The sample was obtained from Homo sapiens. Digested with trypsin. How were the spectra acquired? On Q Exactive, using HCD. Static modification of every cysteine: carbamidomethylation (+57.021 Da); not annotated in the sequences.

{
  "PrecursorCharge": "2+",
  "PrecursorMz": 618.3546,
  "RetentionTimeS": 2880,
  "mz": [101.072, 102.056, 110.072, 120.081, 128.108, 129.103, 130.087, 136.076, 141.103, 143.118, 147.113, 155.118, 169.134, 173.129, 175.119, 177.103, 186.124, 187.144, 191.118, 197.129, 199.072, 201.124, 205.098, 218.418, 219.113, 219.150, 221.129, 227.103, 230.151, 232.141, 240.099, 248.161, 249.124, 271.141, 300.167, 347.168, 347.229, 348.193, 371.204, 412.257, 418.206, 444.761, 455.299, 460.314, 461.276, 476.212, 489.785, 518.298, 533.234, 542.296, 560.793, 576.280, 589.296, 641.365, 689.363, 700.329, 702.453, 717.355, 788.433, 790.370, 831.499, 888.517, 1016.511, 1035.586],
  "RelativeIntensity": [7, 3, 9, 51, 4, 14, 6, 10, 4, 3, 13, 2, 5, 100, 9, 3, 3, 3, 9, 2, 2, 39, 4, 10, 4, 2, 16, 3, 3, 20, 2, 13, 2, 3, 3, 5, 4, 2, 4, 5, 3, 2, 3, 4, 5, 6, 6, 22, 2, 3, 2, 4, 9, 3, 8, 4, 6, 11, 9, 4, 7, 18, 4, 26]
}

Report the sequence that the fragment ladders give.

Neutral precursor mass: 1234.695 Da, from m/z 618.3546 at charge 2+.

y series read C-terminus first; origin at water plus a proton (19.018):
y1 147.113: +128.095 = K
y2 248.161: +101.048 = T
y3 347.229: +99.068 = V
y4 460.314: +113.085 = L/I
y(n) 702.453: +242.139 = a gap that could be E + L/I, or K + N
y(n) 831.499: +129.046 = E
y(n) 888.517: +57.018 = G
y(n) 1035.586: +147.069 = F
From the final y ion to the full peptide (MH+): 200.12 = a gap that could be L/I + S, or T + V

Reading from the N-terminal end, the b series starts at a proton (1.007):
b2 201.124: +200.117 = a gap that could be L/I + S, or T + V
b3 348.193: +147.069 = F

So far the sequence reads (200.117 Da)FGE(242.139 Da)LVTK, with masses in place of the unread parts. I and L are not distinguished.

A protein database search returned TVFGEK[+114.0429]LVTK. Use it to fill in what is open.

TV weighs 200.116, for the gap of 200.117.
K[+114.0429] weighs 242.138, for the gap of 242.139.
Total: 1234.692 Da calculated, 1234.695 Da from the precursor.

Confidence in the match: secure, 99%
Matched peaks:
- 173.13: a2
- 120.08: immonium F
- 201.12: b2
- 1035.59: y8
- 518.30: y8^2+
- 888.52: y7
- 129.10: y1-H2O
- 147.11: y1
- 248.16: y2
- 831.50: y6
- 702.45: y5
- 130.09: y1-NH3
- 347.23: y3
- 460.31: y4
- 205.10: FG internal
- 576.28: FGEK[+114.0429] internal
- 102.06: immonium E
- 177.10: FG-CO internal
- 455.30: K[+114.0429]LV internal
- 230.15: y2-H2O
- 542.30: GEK[+114.0429]L internal
- 444.76: y7^2+
- 348.19: b3